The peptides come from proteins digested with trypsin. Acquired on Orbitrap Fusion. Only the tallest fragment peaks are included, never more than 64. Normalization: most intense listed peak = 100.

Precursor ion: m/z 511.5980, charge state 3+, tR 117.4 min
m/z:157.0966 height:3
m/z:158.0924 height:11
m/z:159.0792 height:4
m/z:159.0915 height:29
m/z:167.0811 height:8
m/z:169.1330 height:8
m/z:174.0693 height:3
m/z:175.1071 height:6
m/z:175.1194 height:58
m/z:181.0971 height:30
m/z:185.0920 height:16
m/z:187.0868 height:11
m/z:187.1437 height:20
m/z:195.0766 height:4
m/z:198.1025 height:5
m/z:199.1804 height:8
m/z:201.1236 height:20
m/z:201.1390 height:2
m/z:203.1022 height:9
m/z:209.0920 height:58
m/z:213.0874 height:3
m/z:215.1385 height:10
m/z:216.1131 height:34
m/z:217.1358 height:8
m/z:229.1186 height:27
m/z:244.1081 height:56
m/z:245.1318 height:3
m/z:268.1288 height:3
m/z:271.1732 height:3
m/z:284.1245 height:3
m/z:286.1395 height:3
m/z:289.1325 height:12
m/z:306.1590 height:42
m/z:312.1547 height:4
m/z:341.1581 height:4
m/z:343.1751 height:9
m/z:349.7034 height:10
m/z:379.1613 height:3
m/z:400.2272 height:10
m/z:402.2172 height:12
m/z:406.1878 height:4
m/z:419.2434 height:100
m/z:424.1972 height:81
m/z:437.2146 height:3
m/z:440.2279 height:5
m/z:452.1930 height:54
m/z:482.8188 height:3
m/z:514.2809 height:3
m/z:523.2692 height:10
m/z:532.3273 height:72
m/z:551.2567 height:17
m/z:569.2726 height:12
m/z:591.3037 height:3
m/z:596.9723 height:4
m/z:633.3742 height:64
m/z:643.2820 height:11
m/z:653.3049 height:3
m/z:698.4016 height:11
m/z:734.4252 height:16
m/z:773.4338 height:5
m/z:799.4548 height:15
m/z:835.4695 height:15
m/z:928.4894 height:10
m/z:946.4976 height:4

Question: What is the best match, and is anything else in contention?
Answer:
  EPGWVETTTLLMR	99%

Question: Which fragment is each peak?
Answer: 175.1194 = y1, 306.1590 = y2, 419.2434 = y3, 532.3273 = y4, 633.3742 = y5, 734.4252 = y6, 835.4695 = y7, 284.1245 = b3, 569.2726 = b5, 158.0924 = y1-NH3, 289.1325 = y2-NH3, 402.2172 = y3-NH3, 946.4976 = y8-H2O, 209.0920 = b2-H2O, 452.1930 = b4-H2O, 551.2567 = b5-H2O, 175.1071 = int. TT-CO, 185.0920 = int. TT-H2O, 187.1437 = int. TL-CO, 201.1236 = int. VE-CO, 203.1022 = int. TT, 215.1385 = int. TL, 216.1131 = int. GW-CO, 217.1358 = int. LM-CO, 229.1186 = int. VE, 244.1081 = int. GW, 245.1318 = int. LM, 341.1581 = int. PGW, 343.1751 = int. GWV, 440.2279 = int. PGWV, 159.0915 = imm. W

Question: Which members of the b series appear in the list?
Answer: b3 and b5.